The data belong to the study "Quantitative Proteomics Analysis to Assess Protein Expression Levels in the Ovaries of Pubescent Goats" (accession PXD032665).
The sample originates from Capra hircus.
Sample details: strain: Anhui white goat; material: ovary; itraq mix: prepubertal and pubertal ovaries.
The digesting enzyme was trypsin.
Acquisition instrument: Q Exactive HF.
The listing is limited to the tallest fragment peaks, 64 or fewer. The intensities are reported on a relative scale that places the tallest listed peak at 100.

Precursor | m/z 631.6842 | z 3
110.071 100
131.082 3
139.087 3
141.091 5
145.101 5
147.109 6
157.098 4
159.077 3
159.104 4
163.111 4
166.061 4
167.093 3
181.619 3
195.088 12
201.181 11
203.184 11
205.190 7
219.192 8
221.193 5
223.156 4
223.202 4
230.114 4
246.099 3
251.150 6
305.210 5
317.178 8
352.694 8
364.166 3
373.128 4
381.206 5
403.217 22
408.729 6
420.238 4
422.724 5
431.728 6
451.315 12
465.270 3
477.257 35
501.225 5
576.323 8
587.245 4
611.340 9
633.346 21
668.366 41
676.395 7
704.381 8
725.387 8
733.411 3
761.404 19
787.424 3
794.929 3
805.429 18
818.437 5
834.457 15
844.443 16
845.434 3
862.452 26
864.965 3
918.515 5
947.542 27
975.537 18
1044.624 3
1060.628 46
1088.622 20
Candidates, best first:
- [iTRAQ8plex]-D[Carbamidomethyl]VGAGTLLHGC[Carbamidomethyl]K[iTRAQ8plex] | favoured
Neutral mass: 1892.031 Da
Annotation:
110.071: immonium H
131.082: internal GT-28
157.098: internal VG
159.077: internal GT
167.093: internal HG-28
195.088: internal HG
230.114: internal AGT
251.150: internal LH
305.210: intact tag
403.217: y4^2
451.315: y1
477.257: b1
576.323: b2
611.340: y2
633.346: b3
668.366: y3
704.381: b4
733.411: a5
761.404: b5
805.429: y4
834.457: a6
844.443: b6-18
862.452: b6
918.515: y5
947.542: a7
975.537: b7
1060.628: a8
1088.622: b8